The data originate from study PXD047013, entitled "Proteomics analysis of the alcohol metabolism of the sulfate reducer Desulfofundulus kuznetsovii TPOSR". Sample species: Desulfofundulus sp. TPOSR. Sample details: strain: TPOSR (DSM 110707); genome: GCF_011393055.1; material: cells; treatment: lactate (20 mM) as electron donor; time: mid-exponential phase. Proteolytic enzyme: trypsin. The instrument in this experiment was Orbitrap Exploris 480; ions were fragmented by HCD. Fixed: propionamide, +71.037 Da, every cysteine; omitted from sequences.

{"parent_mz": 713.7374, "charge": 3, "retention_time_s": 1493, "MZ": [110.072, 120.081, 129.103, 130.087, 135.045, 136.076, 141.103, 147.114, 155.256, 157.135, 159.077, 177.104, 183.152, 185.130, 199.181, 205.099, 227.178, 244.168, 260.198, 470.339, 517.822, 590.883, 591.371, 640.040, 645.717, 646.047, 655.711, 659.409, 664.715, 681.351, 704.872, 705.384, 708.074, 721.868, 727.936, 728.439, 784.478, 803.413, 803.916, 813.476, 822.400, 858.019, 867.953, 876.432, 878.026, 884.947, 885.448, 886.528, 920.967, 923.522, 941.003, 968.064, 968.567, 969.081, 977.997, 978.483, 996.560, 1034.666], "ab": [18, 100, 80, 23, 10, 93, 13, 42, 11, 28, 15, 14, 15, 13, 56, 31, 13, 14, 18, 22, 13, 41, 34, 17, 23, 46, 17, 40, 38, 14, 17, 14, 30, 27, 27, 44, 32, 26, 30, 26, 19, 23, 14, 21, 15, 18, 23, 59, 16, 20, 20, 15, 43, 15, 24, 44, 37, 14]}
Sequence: FGYGFIHHPDRLTKPLIK
Confidence: 0.99
Mods: none | Molecular formula: C103H155N27O23 | Theoretical neutral mass: 2138.1789 Da | Error: +5.4 ppm | Residues the ladder does not order: P9-K14, P15-L16
Explained peaks: 110.072 = imm. H, 120.081 = imm. F, 129.103 = y1-H2O, 130.087 = y1-NH3, 136.076 = imm. Y, 147.114 = y1, 177.104 = a2, 199.181 = int. LI-CO, 205.099 = b2, 227.178 = int. LI, 260.198 = y2, 470.339 = y4, 590.883 = y10²⁺, 659.409 = y11²⁺, 664.715 = y17³⁺, 708.074 = precursor-NH3³⁺, 727.936 = y12²⁺, 728.439 = y12²⁺ 13C, 784.478 = y13²⁺, 822.400 = b7, 858.019 = y14²⁺, 878.026 = y15-NH3²⁺, 886.528 = y15²⁺, 968.064 = y16²⁺, 996.560 = y17²⁺